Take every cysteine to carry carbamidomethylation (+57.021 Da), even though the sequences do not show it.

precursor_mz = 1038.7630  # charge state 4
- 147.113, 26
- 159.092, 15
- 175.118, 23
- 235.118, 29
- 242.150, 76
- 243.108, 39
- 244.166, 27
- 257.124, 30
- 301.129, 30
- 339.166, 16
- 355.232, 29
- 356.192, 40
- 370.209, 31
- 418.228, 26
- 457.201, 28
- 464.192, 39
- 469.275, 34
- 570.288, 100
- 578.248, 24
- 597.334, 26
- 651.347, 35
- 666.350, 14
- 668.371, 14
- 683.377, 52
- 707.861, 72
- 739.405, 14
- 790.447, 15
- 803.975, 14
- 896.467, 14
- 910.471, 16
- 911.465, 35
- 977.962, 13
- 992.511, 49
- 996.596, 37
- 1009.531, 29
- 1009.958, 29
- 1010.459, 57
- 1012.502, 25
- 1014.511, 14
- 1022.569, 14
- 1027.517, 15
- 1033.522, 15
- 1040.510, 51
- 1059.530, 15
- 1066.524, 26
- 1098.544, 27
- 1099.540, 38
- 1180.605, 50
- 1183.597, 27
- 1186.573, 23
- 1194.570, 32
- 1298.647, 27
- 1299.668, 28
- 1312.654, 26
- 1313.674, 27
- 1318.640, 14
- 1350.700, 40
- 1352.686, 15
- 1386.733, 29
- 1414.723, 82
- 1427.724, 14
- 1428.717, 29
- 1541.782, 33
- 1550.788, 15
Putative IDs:
  QNLLQAAGNVGQASGELLQQIGESDTDPHFQDALM[+15.9949]QLAK (confidence 85%)
Modified residues: oxidation on M35
Molecular formula: C176H283N51O63S
Monoisotopic mass: 4151.0230 Da
Precursor error: -0.0 ppm
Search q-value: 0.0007
From protein: Talin-1 (TLN1, Q9Y490)
Organism: Homo sapiens
Stretches of unproven order: Q1-N2, G8-N9, G11-S14, G15-L18, Q19-I21, G22-D27, P28-H29, Q31-D32, A33-A38
What each peak is: y1 147.113; b2 243.108; internal GQA 257.124; b3-NH3 339.166; internal LLQ 355.232; b3 356.192; internal LQQ 370.209; b4 469.275; b5 597.334; b6-NH3 651.347; b6 668.371; y12^2+ 707.861; b7 739.405; y7 790.447; b9 910.471; y18-CH4SO^2+ 977.962; b10-NH3 992.511; b10 1009.531; y18^2+ 1009.958; y18^2+ 13C 1010.459; y9 1033.522; y10 1180.605; y21^2+ 1194.570; y23-H2O^2+ 1298.647; b14 1352.686; y12 1414.723

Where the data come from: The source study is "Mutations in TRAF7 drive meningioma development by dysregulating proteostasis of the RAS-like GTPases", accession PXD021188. Taxon: Homo sapiens. Conditions of this sample: material: primary meningeal cells; extract: tryptic digest, total proteome. Protease used: trypsin. The measurements were made on Q Exactive HF.